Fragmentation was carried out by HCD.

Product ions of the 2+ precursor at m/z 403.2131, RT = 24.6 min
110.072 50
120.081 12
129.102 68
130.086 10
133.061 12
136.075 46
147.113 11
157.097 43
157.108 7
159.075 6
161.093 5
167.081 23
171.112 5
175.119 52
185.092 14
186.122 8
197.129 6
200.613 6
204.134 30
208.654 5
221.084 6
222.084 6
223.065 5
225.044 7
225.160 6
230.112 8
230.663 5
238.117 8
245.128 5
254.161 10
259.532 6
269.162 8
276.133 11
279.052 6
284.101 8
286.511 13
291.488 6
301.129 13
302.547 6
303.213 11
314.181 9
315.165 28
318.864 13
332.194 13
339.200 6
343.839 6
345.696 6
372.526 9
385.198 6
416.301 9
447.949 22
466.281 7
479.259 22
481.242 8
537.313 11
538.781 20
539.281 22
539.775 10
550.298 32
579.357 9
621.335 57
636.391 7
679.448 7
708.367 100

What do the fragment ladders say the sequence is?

The precursor ion (m/z 403.2131, charge 2+) has a neutral mass of 804.412 Da.

Start at 19.018 (water plus a proton) and follow the y series from the C-terminus:
y1 147.113: +128.095 = K
y2 204.134: +57.021 = G
y3 332.194: +128.060 = Q
y4 479.259: +147.065 = F
y5 550.298: +71.039 = A
y6 621.335: +71.037 = A
y7 708.367: +87.032 = S
How far from the last y ion to MH+? 97.05 = P

Peptide match PSAAFQGK; calc. mass 804.413 Da.

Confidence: 0.99
Fragment matches: y7 = 708.367, y1-H2O = 129.102, y6 = 621.335, a2 = 157.097, y5 = 550.298, y2 = 204.134, y3-NH3 = 315.165, b2-H2O = 167.081, y4 = 479.259, b2 = 185.092, y3 = 332.194, immonium F = 120.081, y1 = 147.113, y1-NH3 = 130.086, y3-H2O = 314.181, int SAA = 230.112, b3-H2O = 238.117, y2-H2O = 186.122